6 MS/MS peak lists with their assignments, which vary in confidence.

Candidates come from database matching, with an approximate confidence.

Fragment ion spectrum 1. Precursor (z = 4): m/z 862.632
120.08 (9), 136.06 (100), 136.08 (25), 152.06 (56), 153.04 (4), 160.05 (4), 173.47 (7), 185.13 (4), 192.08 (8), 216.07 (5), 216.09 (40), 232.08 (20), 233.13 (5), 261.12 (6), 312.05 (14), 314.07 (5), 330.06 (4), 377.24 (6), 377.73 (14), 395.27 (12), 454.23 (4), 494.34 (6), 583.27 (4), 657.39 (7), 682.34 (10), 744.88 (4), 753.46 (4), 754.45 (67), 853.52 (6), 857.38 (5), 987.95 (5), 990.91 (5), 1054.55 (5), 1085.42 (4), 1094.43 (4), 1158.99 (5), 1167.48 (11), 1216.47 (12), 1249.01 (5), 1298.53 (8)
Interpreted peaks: none made
Proposed peptides: not identified

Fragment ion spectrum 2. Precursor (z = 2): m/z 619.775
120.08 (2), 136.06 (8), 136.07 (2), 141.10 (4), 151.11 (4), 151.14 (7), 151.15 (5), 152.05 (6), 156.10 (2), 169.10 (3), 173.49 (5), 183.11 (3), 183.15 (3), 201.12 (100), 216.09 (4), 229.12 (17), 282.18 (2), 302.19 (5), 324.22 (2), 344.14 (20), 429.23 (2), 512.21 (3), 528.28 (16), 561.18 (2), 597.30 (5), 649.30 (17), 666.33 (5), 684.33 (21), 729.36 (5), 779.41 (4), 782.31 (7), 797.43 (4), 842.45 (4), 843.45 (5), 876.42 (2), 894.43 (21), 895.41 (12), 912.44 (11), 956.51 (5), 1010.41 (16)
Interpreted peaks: 120.08 is F immonium | 201.12 is a2 | 229.12 is b2 | 302.19 is y2 | 344.14 is b3 | 429.23 is IDIS internal | 528.28 is y4 | 597.30 is y5-H3PO4 | 684.33 is y6-H3PO4 | 782.31 is y6 | 797.43 is y7-H3PO4 | 912.44 is y8-H3PO4 | 1010.41 is y8
Proposed peptides: {"DIDISS(ph)PEFK(+8)": 0.95}
PTMs: phosphorylation on S6 and a heavy SILAC label on K10; Monoisotopic mass: 1237.5359 Da; Intensity explained: 61%; Bonds covered: 5 of 9; Residues whose order the peaks leave open: D1-I2, S5-S6, P7-E8, F9-K10

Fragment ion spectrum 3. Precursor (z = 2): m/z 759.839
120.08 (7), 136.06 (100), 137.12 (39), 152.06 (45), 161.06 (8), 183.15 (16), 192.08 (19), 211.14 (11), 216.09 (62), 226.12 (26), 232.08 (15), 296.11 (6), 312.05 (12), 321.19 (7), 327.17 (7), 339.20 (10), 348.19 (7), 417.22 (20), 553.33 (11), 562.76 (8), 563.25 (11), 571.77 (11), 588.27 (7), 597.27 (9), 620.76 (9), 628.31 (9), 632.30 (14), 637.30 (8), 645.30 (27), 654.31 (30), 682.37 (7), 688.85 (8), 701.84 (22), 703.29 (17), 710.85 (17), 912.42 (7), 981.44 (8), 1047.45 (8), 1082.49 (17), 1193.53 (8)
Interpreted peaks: 120.08 is F immonium | 183.15 is a2 | 211.14 is b2 | 321.19 is b3-H2O | 327.17 is PQT internal | 339.20 is b3 | 417.22 is y3 | 553.33 is y4 | 628.31 is b11-H3PO4^2+ | 654.31 is y11-H3PO4^2+ | 682.37 is y5 | 703.29 is y11^2+ | 710.85 is parent-H3PO4^2+ | 912.42 is y7 | 981.44 is y8-H3PO4 | 1082.49 is y9-H3PO4
Proposed peptides: {"LPQTS(ph)DDEK(+8)K(+8)DF": 0.90, "LPQT(ph)SDDEK(+8)K(+8)DF": 0.10}
The site of the modification is ambiguous.
PTMs: phosphorylation on S5, a heavy SILAC label on K9 and a heavy SILAC label on K10; Monoisotopic mass: 1517.6622 Da; Intensity explained: 29%; Bonds covered: 7 of 11; Residues whose order the peaks leave open: T4-S5, K10-F12

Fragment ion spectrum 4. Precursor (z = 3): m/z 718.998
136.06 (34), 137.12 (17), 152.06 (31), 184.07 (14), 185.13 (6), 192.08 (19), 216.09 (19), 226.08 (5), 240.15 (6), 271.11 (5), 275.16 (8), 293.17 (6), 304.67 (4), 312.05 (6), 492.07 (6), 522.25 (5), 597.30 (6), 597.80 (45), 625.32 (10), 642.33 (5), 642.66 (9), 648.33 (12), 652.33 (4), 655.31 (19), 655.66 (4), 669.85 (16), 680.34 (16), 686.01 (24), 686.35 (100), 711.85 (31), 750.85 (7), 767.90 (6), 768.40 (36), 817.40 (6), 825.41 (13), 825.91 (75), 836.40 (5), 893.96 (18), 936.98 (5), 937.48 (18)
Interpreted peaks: 184.07 is b3-H3PO4 | 185.13 is y1 | 240.15 is y3^2+ | 271.11 is b4-H3PO4 | 304.67 is y4^2+ | 522.25 is b6-H3PO4 | 597.80 is y9^2+ | 625.32 is y15^3+ | 655.31 is y10^2+ | 686.35 is parent-H3PO4^3+ | 711.85 is y11^2+ | 768.40 is y12^2+ | 817.40 is y13-NH3^2+ | 825.91 is y13^2+ | 893.96 is y14^2+ | 937.48 is y15^2+
Proposed peptides: {"GGS(ph)SK(+8)DLLDNQSQEEQR(+10)R(+10)": 0.95, "GGSS(ph)K(+8)DLLDNQSQEEQR(+10)R(+10)": 0.05}
The site of the modification is ambiguous.
PTMs: phosphorylation on S3, a heavy SILAC label on K5, a heavy SILAC label on R17 and a heavy SILAC label on R18; Monoisotopic mass: 2153.9697 Da; Intensity explained: 58%; Bonds covered: 10 of 17; Residues whose order the peaks leave open: G1-S3, N10-E14, Q16-R17

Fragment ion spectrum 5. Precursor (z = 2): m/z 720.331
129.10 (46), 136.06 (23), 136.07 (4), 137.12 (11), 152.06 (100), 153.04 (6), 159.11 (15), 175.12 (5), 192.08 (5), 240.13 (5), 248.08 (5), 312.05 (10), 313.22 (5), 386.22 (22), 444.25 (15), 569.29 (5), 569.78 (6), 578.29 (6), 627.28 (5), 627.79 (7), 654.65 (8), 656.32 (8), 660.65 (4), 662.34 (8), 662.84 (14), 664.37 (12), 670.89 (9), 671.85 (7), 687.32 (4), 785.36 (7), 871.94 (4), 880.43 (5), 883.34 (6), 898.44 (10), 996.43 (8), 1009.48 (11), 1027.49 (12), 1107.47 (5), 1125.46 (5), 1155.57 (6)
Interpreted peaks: 159.11 is a2 | 175.12 is y1 | 386.22 is y3 | 444.25 is b4 | 578.29 is y10-H3PO4^2+ | 627.28 is y10^2+ | 627.79 is y10^2+ iso1 | 785.36 is y7-H3PO4 | 883.34 is y7 | 898.44 is y8-H3PO4 | 996.43 is y8 | 1027.49 is y9-H3PO4 | 1125.46 is y9 | 1155.57 is y10-H3PO4
Proposed peptides: {"SVKEIENSS(ph)PNR": 0.80, "SVKEIENS(ph)SPNR": 0.20}
The site of the modification is ambiguous.

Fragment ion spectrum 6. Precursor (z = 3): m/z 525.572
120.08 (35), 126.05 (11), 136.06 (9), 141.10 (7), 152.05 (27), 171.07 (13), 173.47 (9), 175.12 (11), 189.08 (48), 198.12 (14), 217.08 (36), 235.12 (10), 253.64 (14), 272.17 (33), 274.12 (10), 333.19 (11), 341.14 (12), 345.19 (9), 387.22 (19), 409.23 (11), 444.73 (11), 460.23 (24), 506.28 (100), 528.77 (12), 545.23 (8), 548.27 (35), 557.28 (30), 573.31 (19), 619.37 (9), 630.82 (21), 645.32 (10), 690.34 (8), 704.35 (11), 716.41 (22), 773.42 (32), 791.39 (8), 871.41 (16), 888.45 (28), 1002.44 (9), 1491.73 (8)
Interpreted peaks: 120.08 is F immonium | 175.12 is y1 | 189.08 is a2 | 217.08 is b2 | 235.12 is PH internal | 253.64 is y4^2+ | 272.17 is y2 | 387.22 is y7^2+ | 409.23 is y3 | 444.73 is y8^2+ | 506.28 is y4 | 528.77 is y10-H3PO4^2+ | 557.28 is y11-H3PO4^2+ | 630.82 is y12-H3PO4^2+ | 716.41 is y6 | 773.42 is y7 | 888.45 is y8
Proposed peptides: {"SEFGS(ph)VDGPLPHPR": 0.99}
PTMs: phosphorylation on S5; Monoisotopic mass: 1573.6926 Da; Intensity explained: 61%; Bonds covered: 8 of 13; Residues whose order the peaks leave open: S1-E2, F3-V6, P9-L10

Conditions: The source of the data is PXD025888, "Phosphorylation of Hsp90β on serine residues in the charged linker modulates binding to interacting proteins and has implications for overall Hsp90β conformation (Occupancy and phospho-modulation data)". The origin of the sample is Homo sapiens. Spectra from Orbitrap Fusion.